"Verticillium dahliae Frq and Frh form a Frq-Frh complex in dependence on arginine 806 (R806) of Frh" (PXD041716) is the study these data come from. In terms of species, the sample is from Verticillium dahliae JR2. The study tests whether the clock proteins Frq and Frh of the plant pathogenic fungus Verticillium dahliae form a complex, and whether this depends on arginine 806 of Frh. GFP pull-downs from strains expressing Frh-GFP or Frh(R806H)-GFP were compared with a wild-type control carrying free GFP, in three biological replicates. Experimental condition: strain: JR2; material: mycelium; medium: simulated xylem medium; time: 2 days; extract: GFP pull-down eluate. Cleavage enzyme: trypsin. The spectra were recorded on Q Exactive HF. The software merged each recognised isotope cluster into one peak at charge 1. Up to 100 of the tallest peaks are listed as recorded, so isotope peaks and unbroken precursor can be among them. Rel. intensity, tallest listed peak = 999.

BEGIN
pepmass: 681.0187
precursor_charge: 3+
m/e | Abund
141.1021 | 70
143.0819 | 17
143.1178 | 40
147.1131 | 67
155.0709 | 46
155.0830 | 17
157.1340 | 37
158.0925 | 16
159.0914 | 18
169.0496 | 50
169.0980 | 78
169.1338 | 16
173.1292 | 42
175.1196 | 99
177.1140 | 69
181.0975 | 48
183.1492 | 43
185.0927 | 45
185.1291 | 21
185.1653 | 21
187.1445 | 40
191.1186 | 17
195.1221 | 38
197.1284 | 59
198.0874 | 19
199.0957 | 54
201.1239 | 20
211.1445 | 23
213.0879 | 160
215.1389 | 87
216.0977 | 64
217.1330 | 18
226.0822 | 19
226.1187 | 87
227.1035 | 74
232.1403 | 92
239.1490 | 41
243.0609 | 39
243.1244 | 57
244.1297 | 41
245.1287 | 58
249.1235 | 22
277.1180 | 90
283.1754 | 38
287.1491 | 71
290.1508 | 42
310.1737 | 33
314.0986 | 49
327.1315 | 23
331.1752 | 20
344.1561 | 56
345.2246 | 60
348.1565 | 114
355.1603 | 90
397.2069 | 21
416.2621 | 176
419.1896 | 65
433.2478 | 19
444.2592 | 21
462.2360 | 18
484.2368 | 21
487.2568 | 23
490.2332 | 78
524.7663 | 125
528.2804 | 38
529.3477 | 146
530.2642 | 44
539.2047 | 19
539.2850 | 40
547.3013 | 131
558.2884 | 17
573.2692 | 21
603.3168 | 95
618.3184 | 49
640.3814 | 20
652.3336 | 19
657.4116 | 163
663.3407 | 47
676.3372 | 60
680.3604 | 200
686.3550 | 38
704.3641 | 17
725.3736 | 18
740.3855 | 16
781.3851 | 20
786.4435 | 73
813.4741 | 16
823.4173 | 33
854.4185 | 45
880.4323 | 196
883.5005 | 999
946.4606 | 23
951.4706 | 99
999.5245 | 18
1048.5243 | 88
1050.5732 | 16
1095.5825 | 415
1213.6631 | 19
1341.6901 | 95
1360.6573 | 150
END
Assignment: AAFEALTNQPDPEQIAIGR
Conf.: 99%
Modifications: none
Monoisotopic mass: 2040.0276 Da
Error: +3.3 ppm
Share of listed intensity explained: 56%
Bonds covered: 15 of 18
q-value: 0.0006
Source protein: S5 DRBM domain-containing protein (BJF96_g287, A0A2J8CHZ8)
Residues whose order the peaks leave open: N8-Q9, P10-D11
Labelled peaks: 143.0819 b2; 157.1340 int(AL-CO); 158.0925 y1-NH3; 175.1196 y1; 185.0927 int(PD-CO); 185.1291 int(AL); 187.1445 int(LT-CO); 197.1284 int(LT-H2O); 198.0874 int(TN-H2O); 213.0879 int(PD); 215.1389 int(LT); 216.0977 int(TN); 226.1187 int(QP); 227.1035 int(PE); 232.1403 y2; 249.1235 int(FE-CO); 277.1180 int(FE); 290.1508 b3; 344.1561 int(TNQ); 345.2246 y3; 348.1565 int(AFE); 355.1603 int(PEQ); 416.2621 y4; 419.1896 b4; 433.2478 y8-H2O^2; 462.2360 a5; 490.2332 b5; 529.3477 y5; 539.2850 y10-H2O^2; 603.3168 b6; 640.3814 y6-NH3; 657.4116 y6; 686.3550 b7-H2O; 704.3641 b7; 786.4435 y7; 883.5005 y8; 946.4606 b9; 1095.5825 y10